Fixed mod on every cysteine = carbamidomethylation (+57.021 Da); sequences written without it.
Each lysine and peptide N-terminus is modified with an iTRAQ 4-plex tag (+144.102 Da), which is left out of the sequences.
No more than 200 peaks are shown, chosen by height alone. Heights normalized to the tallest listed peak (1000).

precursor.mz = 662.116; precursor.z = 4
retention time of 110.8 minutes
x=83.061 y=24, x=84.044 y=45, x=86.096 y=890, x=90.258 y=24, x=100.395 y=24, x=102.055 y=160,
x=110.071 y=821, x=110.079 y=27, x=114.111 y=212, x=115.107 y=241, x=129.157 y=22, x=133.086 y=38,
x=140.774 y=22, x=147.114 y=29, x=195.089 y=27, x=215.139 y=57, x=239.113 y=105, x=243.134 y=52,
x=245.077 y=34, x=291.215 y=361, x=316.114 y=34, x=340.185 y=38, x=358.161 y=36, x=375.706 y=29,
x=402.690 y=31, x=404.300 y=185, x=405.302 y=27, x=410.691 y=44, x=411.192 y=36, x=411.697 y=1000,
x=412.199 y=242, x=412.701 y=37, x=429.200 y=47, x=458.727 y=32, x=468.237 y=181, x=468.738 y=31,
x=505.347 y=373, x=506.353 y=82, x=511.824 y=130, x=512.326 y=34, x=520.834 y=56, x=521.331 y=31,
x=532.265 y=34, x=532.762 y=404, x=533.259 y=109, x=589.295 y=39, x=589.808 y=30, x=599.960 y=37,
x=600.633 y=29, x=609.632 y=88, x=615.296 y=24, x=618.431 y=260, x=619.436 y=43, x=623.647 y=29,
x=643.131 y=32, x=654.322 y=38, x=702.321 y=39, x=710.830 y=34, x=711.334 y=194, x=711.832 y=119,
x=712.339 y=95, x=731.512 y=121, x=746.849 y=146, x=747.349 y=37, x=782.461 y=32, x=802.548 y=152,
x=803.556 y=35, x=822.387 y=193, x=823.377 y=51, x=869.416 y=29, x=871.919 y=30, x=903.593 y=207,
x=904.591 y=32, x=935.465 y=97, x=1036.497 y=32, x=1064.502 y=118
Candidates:
1. RYNEDLELEDAIHTAILTLK (near certain)
Monoisotopic mass: 2644.4316 Da
Share of listed intensity explained: 90%
Backbone bonds with an ion: 14 of 19
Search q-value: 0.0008
Precursor neutral mass: 2644.435 Da
Peak assignments: immonium E-H2O 84.044; immonium L/I 86.096; immonium E 102.055; immonium H 110.071; reporter ion 114.111; reporter ion 115.107; internal LT 215.139; internal HT 239.113; internal LE 243.134; internal ED 245.077; y1 291.215; internal EDA 316.114; internal EDL 358.161; b5-H2O++ 402.690; y2 404.300; y2 13C 405.302; b5++ 411.697; b5++ 13C 412.199; b5++ 13C2 412.701; b6++ 468.237; b6++ 13C 468.738; y3 505.347; y3 13C 506.353; y8-H2O++ 511.824; y8-H2O++ 13C 512.326; y8++ 520.834; y8++ 13C 521.331; b7++ 532.762; b7++ 13C 533.259; b8++ 589.295; b14+++ 615.296; y4 618.431; y4 13C 619.436; b10-H2O++ 702.321; b10++ 711.334; b10++ 13C 711.832; b10++ 13C2 712.339; y5 731.512; b11++ 746.849; b11++ 13C 747.349; y13-H2O++ 782.461; y6 802.548; y6 13C 803.556; b5 822.387; b13++ 871.919; y7 903.593; y7 13C 904.591; b6 935.465; b7 1064.502

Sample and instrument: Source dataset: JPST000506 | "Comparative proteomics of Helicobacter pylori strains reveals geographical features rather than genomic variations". Experimental condition: organism: Helicobacter pylori. Proteins were subjected to digestion with trypsin.